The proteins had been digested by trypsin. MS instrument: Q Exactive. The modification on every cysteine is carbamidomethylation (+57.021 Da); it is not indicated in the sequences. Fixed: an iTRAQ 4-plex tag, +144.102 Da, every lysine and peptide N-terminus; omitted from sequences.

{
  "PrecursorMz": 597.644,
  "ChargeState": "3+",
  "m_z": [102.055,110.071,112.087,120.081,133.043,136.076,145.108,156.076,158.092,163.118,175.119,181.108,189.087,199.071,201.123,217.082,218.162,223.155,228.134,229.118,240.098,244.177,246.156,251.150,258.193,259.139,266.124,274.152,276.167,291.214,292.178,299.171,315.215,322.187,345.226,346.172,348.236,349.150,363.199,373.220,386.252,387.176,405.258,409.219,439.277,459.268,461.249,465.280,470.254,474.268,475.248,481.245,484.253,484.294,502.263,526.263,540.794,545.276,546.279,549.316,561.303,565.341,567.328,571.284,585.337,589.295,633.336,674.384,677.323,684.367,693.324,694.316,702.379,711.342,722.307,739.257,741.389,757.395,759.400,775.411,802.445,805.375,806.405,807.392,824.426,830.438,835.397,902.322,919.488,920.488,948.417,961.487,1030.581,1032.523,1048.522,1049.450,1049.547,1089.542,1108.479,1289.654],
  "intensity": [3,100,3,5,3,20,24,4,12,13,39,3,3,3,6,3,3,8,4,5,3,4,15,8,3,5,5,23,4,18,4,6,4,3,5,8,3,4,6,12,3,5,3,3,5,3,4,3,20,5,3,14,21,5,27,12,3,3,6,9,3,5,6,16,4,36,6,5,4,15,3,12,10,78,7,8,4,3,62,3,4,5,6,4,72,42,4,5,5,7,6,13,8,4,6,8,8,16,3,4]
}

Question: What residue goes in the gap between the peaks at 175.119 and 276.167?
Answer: Gap of 101.048 observed, consistent with residue mass 101.048 for threonine (T).

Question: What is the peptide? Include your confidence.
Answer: {"EVESIGAHLNAYSTR": "99%"}

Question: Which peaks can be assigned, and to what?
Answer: 102.055 E immonium, 110.071 H immonium, 112.087 R-17 immonium, 136.076 Y immonium, 145.108 tag ion, 158.092 y1-17, 175.119 y1, 189.087 ST internal, 199.071 ES-18 internal, 201.123 SI internal, 217.082 ES internal, 223.155 HL-28 internal, 228.134 LN internal, 229.118 VE internal, 246.156 a1, 251.150 HL internal, 259.139 y2-17, 266.124 GAH internal, 274.152 b1, 276.167 y2, 299.171 LNA internal, 322.187 AHL internal, 345.226 a2, 346.172 y3-17, 349.150 NAY internal, 363.199 y3, 373.220 b2, 474.268 a3, 475.248 b8-18^2+, 481.245 y8^2+, 484.253 b8^2+, 502.263 b3, 526.263 y4, 540.794 b9^2+, 545.276 y10^2+, 561.303 a4, 571.284 b4-18, 589.295 b4, 633.336 b11^2+, 674.384 a5, 684.367 b5-18, 694.316 y6-17, 702.379 b5, 711.342 y6, 741.389 b6-18, 759.400 b6, 802.445 a7, 807.392 y7-17, 824.426 y7, 830.438 b7, 961.487 y8, 1032.523 y9, 1089.542 y10, 1289.654 y12

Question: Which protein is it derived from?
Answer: Cytochrome b-c1 complex subunit 1, mitochondrial (Uqcrc1, Q9CZ13), residues 112 to 126.